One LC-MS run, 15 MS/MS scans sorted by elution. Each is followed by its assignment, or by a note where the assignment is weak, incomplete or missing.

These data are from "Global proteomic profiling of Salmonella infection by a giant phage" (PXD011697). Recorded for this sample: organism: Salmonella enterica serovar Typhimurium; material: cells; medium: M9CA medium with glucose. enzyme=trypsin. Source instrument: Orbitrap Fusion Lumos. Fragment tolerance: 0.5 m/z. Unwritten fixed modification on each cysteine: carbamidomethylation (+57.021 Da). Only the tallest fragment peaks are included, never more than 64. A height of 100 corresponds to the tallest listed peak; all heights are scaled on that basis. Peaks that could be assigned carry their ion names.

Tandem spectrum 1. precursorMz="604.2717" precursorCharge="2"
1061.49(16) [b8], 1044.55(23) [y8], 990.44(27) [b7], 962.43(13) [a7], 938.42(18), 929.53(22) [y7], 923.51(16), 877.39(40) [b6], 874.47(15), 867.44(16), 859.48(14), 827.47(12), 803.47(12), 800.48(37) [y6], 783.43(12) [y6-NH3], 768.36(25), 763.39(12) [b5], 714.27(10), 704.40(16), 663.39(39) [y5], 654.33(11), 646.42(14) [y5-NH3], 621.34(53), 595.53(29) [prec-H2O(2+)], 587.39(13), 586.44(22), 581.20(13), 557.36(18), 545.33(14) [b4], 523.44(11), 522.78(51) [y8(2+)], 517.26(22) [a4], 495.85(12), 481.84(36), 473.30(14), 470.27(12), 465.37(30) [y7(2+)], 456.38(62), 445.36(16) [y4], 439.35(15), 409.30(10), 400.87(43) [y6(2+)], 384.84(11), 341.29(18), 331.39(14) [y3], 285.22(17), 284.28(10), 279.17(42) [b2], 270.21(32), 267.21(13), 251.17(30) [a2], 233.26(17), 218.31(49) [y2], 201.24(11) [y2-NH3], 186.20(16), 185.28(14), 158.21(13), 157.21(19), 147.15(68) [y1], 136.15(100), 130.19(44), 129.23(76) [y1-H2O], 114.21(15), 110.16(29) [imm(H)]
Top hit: YDEHW[+31.9898]NLAK
Probability: 0.90
Intensity explained: 49%

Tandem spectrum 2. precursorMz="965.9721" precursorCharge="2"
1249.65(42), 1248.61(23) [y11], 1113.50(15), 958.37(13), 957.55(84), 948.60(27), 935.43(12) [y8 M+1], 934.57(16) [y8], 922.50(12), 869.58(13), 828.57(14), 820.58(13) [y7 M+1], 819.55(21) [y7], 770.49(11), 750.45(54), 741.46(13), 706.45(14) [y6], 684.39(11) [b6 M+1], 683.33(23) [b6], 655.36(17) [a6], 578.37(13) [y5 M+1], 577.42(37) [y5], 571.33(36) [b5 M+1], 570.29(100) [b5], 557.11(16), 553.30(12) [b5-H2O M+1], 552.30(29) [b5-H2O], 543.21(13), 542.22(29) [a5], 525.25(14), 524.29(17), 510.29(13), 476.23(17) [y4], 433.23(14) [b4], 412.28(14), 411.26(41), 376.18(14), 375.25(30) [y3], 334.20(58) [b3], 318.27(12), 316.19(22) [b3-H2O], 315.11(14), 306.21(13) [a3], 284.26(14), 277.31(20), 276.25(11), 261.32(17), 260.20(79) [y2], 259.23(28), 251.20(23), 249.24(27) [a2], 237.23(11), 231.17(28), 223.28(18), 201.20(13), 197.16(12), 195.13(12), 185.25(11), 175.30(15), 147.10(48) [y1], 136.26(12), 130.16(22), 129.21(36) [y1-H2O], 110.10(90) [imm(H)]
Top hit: [+42.0106]-AYGVHLGQEDLETTDLK
Probability: 0.85
Lower-ranked matches: none of these (prob. 0.15)
Intensity explained: 53%

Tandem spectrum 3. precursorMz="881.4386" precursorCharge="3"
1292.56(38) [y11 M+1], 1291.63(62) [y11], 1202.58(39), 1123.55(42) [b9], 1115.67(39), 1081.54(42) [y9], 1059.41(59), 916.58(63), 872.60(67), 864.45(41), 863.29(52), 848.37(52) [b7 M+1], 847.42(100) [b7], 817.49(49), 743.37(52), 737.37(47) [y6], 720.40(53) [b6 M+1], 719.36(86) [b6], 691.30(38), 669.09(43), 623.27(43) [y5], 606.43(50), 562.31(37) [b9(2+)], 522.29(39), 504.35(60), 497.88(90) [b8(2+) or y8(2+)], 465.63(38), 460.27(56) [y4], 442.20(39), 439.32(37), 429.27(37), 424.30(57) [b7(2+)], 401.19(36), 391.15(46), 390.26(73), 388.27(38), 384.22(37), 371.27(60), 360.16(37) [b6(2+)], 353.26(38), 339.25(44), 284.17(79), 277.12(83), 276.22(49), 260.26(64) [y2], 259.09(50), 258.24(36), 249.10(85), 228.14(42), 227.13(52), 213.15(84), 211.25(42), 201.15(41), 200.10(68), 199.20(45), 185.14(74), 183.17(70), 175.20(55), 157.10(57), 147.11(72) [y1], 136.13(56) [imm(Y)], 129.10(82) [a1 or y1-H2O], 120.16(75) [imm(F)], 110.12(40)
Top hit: RQFSSLQM[+15.9949]EVQPLSQENYAELK as its M+1 isotope
Probability: 0.99
Intensity explained: 34%

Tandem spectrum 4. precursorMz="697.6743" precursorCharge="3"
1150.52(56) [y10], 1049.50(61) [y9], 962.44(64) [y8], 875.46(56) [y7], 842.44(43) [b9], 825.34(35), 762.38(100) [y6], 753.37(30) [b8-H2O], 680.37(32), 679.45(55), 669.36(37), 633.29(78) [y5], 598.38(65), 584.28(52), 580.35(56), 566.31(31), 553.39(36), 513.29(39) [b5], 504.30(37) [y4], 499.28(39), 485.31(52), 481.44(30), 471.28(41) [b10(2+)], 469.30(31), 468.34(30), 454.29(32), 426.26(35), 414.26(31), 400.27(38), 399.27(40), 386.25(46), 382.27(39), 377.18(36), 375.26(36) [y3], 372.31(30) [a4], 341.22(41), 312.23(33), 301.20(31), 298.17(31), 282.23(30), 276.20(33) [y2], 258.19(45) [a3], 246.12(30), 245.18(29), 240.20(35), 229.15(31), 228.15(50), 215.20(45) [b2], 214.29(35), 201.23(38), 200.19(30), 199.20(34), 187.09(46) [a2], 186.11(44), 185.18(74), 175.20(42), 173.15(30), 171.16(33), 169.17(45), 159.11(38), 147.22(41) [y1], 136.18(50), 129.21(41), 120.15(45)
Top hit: VN[+0.9840]ANIGNSAVTSSIEEEVEK
Probability: 0.55
Lower-ranked matches: VNAN[+0.9840]IGNSAVTSSIEEEVEK (prob. 0.20); VNANIGN[+0.9840]SAVTSSIEEEVEK (prob. 0.15)

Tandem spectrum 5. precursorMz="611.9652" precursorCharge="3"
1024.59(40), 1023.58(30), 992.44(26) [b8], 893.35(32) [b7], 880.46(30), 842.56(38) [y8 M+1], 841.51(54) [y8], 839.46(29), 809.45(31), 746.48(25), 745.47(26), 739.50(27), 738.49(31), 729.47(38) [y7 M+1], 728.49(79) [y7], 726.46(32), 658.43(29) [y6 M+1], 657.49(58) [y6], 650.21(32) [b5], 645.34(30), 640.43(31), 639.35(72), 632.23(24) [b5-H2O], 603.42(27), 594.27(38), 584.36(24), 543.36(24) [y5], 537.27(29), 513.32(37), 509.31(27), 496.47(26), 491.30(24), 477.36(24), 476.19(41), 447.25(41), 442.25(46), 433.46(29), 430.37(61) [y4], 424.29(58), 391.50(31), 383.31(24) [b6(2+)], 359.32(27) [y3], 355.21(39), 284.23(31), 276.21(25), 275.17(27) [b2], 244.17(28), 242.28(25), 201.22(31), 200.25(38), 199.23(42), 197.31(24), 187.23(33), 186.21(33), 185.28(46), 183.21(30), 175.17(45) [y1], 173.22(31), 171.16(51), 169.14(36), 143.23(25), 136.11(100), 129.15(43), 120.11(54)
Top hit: NCPMM[+15.9949]DQVIANIAALR as its M+1 isotope
Probability: 0.55
Lower-ranked matches: NCPM[+15.9949]MDQVIANIAALR as its M+1 isotope (prob. 0.45)

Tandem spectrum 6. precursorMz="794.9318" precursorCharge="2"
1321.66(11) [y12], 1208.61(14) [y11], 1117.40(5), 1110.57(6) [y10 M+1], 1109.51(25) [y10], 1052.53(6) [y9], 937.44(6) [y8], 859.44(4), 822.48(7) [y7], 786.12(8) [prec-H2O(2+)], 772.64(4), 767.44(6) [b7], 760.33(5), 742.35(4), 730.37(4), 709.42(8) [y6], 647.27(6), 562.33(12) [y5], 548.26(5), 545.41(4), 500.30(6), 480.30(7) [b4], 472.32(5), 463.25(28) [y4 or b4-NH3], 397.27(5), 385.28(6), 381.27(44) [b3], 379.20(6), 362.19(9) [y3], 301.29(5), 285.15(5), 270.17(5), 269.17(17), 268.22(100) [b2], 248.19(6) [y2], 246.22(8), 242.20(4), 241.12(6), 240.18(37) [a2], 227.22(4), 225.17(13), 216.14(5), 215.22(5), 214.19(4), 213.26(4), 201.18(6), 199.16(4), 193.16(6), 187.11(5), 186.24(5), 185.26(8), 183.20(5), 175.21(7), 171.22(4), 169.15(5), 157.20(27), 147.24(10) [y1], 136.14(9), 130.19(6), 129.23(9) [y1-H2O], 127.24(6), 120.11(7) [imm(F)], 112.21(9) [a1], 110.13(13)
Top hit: [+26.0157]-IQLVGDDLFVTNTK
Probability: 0.85
Lower-ranked matches: none of these (prob. 0.15)
Intensity explained: 58%

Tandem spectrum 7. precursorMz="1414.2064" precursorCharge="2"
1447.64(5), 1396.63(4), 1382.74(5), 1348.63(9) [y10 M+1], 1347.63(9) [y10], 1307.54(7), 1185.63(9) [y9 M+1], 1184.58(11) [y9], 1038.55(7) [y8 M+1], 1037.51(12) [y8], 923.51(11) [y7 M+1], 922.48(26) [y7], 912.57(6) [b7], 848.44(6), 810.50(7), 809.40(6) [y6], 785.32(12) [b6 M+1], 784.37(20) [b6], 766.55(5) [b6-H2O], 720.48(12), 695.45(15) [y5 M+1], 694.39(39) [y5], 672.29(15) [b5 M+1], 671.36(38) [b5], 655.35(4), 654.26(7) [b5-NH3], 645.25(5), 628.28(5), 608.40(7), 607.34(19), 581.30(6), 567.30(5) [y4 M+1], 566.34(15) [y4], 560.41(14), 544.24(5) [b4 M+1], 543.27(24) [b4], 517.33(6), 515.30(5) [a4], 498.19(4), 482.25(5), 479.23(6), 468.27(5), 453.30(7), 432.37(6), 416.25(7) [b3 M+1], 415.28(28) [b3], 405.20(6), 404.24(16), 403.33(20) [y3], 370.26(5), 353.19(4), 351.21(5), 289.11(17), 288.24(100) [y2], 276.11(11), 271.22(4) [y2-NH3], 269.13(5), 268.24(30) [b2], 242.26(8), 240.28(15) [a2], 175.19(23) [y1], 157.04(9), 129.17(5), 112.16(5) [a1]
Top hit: [+26.0157]-LQM[+15.9949]QQLQQNNIVYFDLDKYDIR
Probability: 0.90
Intensity explained: 70%

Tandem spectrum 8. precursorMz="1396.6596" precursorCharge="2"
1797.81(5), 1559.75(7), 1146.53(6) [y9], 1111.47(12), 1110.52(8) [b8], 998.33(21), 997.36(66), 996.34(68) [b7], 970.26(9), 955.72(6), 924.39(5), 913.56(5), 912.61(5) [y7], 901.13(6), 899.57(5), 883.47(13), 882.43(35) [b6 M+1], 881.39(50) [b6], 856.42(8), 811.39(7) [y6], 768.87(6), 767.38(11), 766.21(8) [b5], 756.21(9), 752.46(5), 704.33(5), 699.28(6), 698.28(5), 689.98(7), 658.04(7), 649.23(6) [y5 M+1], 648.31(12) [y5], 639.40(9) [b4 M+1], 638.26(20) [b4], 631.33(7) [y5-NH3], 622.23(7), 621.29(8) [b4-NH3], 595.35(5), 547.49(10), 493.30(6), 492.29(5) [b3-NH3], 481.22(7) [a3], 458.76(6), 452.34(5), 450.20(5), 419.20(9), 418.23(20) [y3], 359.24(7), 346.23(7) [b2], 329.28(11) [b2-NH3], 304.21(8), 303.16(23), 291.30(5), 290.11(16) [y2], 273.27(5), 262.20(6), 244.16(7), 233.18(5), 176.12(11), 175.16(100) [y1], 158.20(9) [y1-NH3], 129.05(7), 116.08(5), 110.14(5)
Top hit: [+26.0157]-YRYEQDDNPLGVIGSFTYTEKDR
Probability: 0.85
Lower-ranked matches: none of these (prob. 0.15)
Intensity explained: 53%

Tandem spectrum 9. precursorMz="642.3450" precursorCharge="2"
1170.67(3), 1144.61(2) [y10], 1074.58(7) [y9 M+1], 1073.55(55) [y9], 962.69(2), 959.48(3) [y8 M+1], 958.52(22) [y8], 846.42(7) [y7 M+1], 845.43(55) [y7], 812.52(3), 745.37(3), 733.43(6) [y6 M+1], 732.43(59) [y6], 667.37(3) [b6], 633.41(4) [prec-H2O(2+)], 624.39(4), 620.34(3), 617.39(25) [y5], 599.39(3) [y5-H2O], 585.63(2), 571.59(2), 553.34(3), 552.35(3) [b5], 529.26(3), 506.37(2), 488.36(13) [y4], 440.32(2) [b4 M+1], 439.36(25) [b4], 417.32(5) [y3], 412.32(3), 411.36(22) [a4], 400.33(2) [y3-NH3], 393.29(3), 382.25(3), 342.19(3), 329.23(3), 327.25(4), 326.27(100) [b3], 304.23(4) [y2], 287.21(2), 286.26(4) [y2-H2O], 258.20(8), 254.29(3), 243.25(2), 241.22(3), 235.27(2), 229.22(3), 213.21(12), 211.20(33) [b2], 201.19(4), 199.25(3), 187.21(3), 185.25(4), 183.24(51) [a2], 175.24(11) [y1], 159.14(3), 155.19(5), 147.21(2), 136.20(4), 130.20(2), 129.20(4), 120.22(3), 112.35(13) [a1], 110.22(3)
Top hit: [+26.0157]-LADLLDEALER
Probability: 0.85
Lower-ranked matches: none of these (prob. 0.15)
Intensity explained: 81%

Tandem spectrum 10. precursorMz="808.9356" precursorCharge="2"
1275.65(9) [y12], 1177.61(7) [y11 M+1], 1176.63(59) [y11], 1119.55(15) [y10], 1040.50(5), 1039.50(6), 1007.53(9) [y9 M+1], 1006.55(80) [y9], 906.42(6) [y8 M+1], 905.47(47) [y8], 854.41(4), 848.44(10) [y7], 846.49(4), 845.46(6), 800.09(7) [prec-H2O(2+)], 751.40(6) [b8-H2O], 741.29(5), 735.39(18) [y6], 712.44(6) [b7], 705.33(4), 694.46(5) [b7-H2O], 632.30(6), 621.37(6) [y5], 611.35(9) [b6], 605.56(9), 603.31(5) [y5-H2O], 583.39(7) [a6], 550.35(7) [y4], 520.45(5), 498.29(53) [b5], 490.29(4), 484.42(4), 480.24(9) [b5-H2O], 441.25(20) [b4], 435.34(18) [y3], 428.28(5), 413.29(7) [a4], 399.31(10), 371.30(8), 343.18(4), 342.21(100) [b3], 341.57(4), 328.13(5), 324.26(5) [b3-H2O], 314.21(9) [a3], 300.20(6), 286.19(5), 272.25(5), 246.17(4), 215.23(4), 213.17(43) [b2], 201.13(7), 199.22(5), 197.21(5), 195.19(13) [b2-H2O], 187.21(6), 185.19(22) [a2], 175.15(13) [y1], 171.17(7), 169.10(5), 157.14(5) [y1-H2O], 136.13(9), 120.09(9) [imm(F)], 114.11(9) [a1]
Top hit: [+42.0106]-VAEVGITGLNADFLR
Probability: 0.85
Lower-ranked matches: none of these (prob. 0.15)
Intensity explained: 79%

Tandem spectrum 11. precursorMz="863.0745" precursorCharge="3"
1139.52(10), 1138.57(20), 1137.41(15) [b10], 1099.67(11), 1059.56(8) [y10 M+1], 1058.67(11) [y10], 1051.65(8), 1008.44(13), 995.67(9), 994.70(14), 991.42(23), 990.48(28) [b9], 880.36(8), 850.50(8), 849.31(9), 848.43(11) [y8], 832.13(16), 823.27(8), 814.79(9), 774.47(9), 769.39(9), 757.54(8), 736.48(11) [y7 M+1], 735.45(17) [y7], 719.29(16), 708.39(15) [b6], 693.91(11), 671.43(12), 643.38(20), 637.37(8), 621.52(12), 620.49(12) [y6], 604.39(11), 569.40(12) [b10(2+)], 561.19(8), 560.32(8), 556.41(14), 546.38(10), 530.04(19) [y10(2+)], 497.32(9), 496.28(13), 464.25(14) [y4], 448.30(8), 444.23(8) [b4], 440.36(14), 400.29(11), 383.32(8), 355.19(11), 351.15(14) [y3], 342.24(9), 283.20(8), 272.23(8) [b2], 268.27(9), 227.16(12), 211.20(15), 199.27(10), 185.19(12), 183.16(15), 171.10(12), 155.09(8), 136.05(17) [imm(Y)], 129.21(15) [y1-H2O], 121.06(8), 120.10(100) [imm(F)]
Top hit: DRGDTYN[-17.0265]GQFFTSGPLIDGVLGM[+15.9949]K
Probability: 0.45
Lower-ranked matches: DRGDTYNGQ[-17.0265]FFTSGPLIDGVLGM[+15.9949]K (prob. 0.30); none of these (prob. 0.25)

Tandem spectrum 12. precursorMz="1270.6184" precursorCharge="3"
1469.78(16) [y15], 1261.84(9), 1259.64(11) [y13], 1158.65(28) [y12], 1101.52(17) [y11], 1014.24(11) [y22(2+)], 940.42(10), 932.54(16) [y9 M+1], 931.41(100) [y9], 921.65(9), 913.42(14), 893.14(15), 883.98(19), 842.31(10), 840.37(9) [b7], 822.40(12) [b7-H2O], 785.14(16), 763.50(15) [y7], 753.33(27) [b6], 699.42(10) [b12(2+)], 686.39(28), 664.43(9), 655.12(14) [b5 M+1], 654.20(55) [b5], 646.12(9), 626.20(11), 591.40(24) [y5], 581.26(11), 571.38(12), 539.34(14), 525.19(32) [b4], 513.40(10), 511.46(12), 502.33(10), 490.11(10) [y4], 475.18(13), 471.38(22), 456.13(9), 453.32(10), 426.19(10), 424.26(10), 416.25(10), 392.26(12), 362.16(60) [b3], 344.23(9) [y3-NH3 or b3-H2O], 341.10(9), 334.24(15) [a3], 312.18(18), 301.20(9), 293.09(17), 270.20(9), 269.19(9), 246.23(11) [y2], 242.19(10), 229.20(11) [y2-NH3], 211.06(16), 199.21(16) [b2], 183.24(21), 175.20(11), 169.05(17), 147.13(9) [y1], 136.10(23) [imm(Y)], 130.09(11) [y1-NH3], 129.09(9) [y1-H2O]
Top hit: [+26.0157]-DGYYEVSVDKTNGEVTLAGGATSPLTGGLPATATEDVK
Probability: 0.90
Intensity explained: 55%

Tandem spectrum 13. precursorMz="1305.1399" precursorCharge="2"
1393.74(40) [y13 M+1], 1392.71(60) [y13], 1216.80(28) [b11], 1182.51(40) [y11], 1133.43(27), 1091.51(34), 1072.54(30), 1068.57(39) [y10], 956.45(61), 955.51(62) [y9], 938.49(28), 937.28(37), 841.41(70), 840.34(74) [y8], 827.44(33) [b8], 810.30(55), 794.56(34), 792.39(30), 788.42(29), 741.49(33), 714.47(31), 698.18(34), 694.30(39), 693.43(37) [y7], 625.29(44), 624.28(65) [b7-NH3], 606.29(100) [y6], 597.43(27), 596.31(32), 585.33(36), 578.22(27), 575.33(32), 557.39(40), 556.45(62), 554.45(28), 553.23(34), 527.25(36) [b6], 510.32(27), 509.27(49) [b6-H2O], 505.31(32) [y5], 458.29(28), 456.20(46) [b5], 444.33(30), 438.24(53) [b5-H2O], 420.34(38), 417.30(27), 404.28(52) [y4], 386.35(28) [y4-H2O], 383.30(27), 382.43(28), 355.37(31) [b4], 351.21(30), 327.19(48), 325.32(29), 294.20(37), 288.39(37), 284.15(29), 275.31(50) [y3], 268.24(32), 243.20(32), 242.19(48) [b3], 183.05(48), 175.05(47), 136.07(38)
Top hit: SGPLTANWFNQPLNLDFSTTEGAK as its M+1 isotope
Probability: 0.99
Intensity explained: 39%

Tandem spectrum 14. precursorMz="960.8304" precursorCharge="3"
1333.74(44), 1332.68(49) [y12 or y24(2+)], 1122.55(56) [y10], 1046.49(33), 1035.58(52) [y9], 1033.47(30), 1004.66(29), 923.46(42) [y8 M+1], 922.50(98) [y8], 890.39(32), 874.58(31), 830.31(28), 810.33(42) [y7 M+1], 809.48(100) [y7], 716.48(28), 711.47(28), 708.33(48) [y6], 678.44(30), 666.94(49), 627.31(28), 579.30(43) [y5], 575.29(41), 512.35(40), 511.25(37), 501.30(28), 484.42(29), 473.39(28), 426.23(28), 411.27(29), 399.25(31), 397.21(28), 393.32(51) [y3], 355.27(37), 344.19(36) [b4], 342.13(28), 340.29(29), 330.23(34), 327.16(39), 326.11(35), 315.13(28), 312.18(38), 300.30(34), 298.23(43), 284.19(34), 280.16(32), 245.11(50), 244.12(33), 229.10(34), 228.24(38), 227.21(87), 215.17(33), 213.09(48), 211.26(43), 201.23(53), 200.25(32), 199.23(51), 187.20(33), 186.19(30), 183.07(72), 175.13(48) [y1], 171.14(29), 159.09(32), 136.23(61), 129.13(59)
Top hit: GTGKWTSQSSLDLGEPLSLITESVFAR as its M+1 isotope
Probability: 0.90
Intensity explained: 26%

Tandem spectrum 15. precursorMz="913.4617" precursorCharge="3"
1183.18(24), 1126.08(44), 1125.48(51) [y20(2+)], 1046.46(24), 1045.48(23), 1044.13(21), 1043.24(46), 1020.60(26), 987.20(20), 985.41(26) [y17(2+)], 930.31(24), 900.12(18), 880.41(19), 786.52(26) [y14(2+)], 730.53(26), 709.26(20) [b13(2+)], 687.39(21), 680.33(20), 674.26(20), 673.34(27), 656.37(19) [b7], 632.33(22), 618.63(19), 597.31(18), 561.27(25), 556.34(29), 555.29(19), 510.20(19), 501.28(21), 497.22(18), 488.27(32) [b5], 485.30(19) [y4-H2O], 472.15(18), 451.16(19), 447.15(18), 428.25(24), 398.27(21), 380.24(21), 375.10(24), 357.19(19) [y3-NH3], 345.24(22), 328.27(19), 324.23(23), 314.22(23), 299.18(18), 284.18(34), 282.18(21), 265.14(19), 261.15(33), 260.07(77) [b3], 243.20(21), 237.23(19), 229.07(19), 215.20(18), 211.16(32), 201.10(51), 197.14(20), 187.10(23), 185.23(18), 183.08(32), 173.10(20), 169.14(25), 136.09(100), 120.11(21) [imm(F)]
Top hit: SGDIDPAIIFHLHDTLGMSVDEINK as its M+1 isotope
Probability: 0.40
Lower-ranked matches: none of these (prob. 0.60)